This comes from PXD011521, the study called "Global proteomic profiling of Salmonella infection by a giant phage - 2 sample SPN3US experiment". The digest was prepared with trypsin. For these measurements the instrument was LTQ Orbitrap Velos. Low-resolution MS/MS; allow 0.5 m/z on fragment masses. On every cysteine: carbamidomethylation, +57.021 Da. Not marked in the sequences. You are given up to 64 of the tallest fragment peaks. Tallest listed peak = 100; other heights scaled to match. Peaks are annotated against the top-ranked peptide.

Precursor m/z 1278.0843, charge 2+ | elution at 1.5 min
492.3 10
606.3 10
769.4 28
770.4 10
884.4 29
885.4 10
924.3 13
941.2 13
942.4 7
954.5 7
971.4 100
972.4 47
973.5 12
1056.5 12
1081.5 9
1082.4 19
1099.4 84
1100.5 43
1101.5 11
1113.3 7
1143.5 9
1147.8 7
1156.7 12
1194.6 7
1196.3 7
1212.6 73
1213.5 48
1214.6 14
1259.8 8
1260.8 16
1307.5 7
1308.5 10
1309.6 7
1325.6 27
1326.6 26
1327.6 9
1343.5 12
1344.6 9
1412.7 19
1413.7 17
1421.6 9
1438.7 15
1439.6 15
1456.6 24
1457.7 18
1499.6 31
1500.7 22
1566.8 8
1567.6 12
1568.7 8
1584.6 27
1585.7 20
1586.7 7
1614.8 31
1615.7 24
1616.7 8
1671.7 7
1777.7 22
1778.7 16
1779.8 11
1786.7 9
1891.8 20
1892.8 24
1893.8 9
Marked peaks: 492.3 is y4, 606.3 is y5 +N, 769.4 is y6 +Y, 884.4 is y7 +D, 971.4 is y8 +S, 1099.4 is y9 +Q, 1212.6 is y10 +L, 1325.6 is y11 +L, 1412.7 is y12 +S, 1499.6 is y13 +S, 1614.8 is y14 +D, 1777.7 is y15 +Y, 1891.8 is y16 +N, 1113.3 is y19 2+ +GIY, 1156.7 is y20 2+ +S, 941.2 is b8, 1056.5 is b9 +D, 1343.5 is b12 +SSL, 1456.6 is b13 +L, 1584.6 is b14 +Q, 1671.7 is b15 +S, 1786.7 is b16 +D, 954.5 is y8-NH3, 1081.5 is y9-H2O, 1082.4 is y9-NH3, 1194.6 is y10-H2O, 1307.5 is y11-H2O, 1308.5 is y11-NH3, 924.3 is b8-NH3, 1438.7 is b13-H2O, 1566.8 is b14-H2O, 1567.6 is b14-NH3, 770.4 is y6 isotope, 885.4 is y7 isotope, 942.4 is b8 isotope, 972.4 is y8 isotope, 1100.5 is y9 isotope, 1213.5 is y10 isotope, 1309.6 is y11-NH3 isotope, 1326.6 is y11 isotope, 1344.6 is b12 isotope, 1413.7 is y12 isotope, 1457.7 is b13 isotope, 1500.7 is y13 isotope, 1568.7 is b14-NH3 isotope, 1585.7 is b14 isotope, 1615.7 is y14 isotope, 1778.7 is y15 isotope, 1892.8 is y16 isotope
Possible sequences:
1. DQSGIYNYDSSLLQSDYNGLFR | 99%
Formula: C112H163N29O40
Calculated monoisotopic mass: 2554.1612 Da
Mass error: -2.8 ppm